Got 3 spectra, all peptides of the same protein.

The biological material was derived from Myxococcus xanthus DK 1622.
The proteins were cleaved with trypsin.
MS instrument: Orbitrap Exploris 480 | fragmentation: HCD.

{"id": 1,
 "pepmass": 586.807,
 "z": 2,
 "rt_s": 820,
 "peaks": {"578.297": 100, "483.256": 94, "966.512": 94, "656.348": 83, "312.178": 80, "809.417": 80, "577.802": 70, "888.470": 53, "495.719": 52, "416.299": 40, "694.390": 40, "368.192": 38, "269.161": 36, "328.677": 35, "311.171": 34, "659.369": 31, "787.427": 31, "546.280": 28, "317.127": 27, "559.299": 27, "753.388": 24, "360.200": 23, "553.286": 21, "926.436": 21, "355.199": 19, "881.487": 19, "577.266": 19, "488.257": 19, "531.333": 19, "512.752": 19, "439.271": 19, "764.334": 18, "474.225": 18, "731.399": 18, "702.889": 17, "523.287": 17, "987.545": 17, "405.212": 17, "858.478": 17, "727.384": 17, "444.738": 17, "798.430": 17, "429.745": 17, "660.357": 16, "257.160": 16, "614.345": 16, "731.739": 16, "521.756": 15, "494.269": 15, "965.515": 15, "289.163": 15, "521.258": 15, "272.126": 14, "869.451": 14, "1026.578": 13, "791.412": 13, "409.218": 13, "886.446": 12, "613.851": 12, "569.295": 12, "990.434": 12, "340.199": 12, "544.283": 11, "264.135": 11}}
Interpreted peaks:
m/z 409.218: y3 +YAR
m/z 546.280: y4 +H
m/z 659.369: y5 +L
m/z 787.427: y6 +Q
m/z 888.470: y7 +T
m/z 444.738: y7 2+
m/z 987.545: y8 +V
m/z 494.269: y8 2+
m/z 368.192: b4-H2O
m/z 257.160: a3
m/z 577.802: prec-H2O 2+
m/z 578.297: prec-NH3 2+
Assignment: ANVTQLHYAR (prob. 0.90)

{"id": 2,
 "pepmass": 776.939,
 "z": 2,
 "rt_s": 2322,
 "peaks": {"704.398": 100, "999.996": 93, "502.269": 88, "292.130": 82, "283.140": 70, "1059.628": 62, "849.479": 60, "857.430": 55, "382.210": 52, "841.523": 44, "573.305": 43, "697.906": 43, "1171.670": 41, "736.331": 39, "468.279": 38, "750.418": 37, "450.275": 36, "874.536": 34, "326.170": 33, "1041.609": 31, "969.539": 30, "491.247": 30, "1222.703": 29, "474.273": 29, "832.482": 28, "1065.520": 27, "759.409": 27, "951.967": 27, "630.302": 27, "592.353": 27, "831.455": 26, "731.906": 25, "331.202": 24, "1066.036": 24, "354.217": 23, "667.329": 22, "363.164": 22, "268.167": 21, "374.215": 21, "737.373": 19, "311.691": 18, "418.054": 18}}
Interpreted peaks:
m/z 331.202: y3 +QAL
m/z 704.398: y6 +PIY
m/z 1171.670: y11
m/z 283.140: b3 +NAP
m/z 382.210: b4 +V
m/z 592.353: b6 +PI
m/z 750.418: b8 +GT
m/z 849.479: b9 +V
m/z 1059.628: b11 +PI
m/z 1222.703: b12 +Y
m/z 1041.609: b11-H2O
m/z 354.217: a4
m/z 268.167: internal-APV
m/z 502.269: internal-PIYQ
m/z 573.305: internal-PIYQA
Assignment: NAPVPIGTVPIYQAL (prob. 0.99)

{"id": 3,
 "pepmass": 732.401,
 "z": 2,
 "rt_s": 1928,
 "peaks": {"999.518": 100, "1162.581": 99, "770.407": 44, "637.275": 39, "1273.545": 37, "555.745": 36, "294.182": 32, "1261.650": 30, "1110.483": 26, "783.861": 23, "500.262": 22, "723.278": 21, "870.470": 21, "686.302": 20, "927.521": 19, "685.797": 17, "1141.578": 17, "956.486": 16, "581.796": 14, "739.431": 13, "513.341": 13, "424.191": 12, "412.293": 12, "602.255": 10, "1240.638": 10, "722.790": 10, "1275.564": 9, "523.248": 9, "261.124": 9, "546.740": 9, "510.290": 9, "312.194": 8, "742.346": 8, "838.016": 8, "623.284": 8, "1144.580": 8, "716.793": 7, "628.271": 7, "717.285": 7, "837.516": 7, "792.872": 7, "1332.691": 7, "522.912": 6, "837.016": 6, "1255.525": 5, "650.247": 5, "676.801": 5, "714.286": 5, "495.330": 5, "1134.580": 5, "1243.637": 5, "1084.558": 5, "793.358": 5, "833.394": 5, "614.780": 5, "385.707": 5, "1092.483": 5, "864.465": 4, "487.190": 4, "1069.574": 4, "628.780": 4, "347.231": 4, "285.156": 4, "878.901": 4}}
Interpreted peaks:
m/z 412.293: b4
m/z 513.341: b5 +T
m/z 739.431: b7 +PE
m/z 870.470: b8 +M
m/z 999.518: b9 +E
m/z 500.262: b9 2+
m/z 1162.581: b10 +Y
m/z 581.796: b10 2+
m/z 1261.650: b11 +V
m/z 1332.691: b12 +A
m/z 495.330: b5-H2O
m/z 1144.580: b10-H2O
m/z 1243.637: b11-H2O
m/z 1134.580: a10
m/z 294.182: internal-ITP-H2O
m/z 312.194: internal-ITP
m/z 650.247: internal-PEMEY
Assignment: KGIITPEMEYVAL (prob. 0.90)

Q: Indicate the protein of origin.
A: Phosphomethylpyrimidine synthase (thiC, Q1D4L3).

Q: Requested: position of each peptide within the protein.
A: ANVTQLHYAR (141-150), KGIITPEMEYVAL (151-163), NAPVPIGTVPIYQAL (278-292).

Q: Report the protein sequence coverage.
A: 38 out of 624 residues (6%).